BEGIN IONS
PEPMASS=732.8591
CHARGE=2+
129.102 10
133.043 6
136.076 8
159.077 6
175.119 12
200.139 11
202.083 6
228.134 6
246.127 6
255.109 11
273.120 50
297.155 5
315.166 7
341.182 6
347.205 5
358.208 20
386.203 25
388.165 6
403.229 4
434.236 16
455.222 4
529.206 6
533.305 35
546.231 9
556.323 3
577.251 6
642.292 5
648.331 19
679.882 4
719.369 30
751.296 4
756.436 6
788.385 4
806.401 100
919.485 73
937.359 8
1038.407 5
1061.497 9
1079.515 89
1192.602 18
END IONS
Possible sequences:
1. ASNLC[Carbamidomethyl]LSADVSTAR (99%)
Elemental formula: C58H101N19O23S
Precursor mass error: -0.1 ppm
Cleavages seen: 11 of 13
Protein's organism: Verticillium dahliae
Measured neutral mass: 1463.704 Da
Order not shown by the fragments: A1-S2, T12-A13
Fragment assignments: immonium C(cam) (133.04), b2 (159.08), y1 (175.12), internal NL-CO (200.14), internal SN (202.08), internal NL (228.13), b3-H2O (255.11), b3 (273.12), internal SNL-H2O (297.16), internal SNL (315.17), y3 (347.21), a4 (358.21), b4 (386.20), internal NLC[Carbamidomethyl] (388.17), y4 (434.24), b5-NH3 (529.21), y5 (533.31), b5 (546.23), b6-NH3 (642.29), y6 (648.33), y7 (719.37), y8-H2O (788.39), y8 (806.40), y9 (919.49), y10-H2O (1061.50), y10 (1079.52), y11 (1192.60)

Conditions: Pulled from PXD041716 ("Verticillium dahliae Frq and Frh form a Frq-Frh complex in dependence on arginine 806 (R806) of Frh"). The origin of the sample is Verticillium dahliae JR2. Sample details: strain: JR2; material: mycelium; medium: simulated xylem medium; time: 2 days; extract: GFP pull-down eluate. Enzyme: trypsin. The spectra were recorded on Q Exactive HF. The software merged each recognised isotope cluster into one peak at charge 1.